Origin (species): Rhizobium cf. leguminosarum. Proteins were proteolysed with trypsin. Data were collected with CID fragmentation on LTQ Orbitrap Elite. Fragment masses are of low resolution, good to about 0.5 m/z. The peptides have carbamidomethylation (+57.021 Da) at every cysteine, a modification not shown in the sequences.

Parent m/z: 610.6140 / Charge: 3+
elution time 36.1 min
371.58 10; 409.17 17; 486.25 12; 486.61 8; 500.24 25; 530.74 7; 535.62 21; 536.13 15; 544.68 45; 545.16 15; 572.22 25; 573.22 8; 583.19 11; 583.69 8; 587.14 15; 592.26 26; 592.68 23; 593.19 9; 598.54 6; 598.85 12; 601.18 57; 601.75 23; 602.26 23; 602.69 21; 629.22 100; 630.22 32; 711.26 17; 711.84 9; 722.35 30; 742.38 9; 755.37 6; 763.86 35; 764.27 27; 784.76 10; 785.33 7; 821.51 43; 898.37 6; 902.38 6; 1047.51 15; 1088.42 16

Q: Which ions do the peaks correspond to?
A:
m/z 409.17: y3
m/z 572.22: y4
m/z 629.22: y5
m/z 742.38: y6
m/z 486.25: y9^2
m/z 763.86: y14^2
m/z 821.51: y15^2
m/z 1088.42: b11
m/z 544.68: b11^2
m/z 601.18: b12^2
m/z 711.26: b14^2
m/z 784.76: b15^2
m/z 898.37: b9-H2O
m/z 592.26: b12-H2O^2
m/z 573.22: y4 M+1
m/z 630.22: y5 M+1

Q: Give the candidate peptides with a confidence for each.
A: STDPNKSEGGDLGYFSR
P(correct): 99%
Not ruled out: none found

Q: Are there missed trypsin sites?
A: 1, namely after K6.

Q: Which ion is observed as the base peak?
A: Identity of m/z 629.22: y5 - the last 5 residues (GYFSR), charge 1+.

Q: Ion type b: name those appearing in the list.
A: b11, b12, b14 and b15.